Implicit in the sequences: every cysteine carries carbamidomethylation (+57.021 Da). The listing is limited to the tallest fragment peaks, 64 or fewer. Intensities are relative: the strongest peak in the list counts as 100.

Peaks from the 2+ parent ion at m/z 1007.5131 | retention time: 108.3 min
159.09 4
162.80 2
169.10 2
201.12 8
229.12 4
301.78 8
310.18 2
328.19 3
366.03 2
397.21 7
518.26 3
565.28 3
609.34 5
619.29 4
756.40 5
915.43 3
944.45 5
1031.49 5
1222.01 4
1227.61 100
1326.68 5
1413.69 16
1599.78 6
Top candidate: EVVSWSVPVSGMFYWLK
ID confidence: 99%
Theoretical neutral mass: 2013.0070 Da | Intensity explained: 85% | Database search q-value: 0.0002 | Source protein: aromatic-amino-acid transaminase (SMACR_04612, A0A8S9A1H6)
Fragment matches: 609.34 is y4; 756.40 is y5; 944.45 is y7; 1031.49 is y8; 1227.61 is y10; 1326.68 is y11; 1413.69 is y12; 1599.78 is y13; 229.12 is b2; 328.19 is b3; 310.18 is b3-H2O; 397.21 is b4-H2O; 201.12 is a2; 159.09 is immonium W

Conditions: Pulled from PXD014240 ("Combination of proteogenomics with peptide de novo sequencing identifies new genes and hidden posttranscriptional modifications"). Species: Sordaria macrospora. Digestion protease: trypsin.